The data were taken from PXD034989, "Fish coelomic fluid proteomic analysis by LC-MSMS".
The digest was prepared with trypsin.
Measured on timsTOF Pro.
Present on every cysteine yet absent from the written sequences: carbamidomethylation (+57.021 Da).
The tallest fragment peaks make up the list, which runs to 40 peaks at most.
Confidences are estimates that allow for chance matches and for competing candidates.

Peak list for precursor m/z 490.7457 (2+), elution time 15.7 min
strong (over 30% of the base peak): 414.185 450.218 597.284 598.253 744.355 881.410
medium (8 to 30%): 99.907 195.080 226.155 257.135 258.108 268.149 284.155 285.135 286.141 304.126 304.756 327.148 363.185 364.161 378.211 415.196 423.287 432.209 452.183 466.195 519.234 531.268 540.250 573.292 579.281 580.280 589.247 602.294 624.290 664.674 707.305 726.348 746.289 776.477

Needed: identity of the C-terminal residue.
It is lysine (K).

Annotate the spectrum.
744.36 = y6; 597.28 = y5; 450.22 = y4; 881.41 = y7; 531.27 = b4; 726.35 = y6-H2O; 363.19 = y3; 519.23 = HFFS internal; 257.14 = b4-H2O^2+; 432.21 = y4-H2O; 285.14 = HF internal

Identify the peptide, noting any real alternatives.
#1 VHFFSSEK: 0.95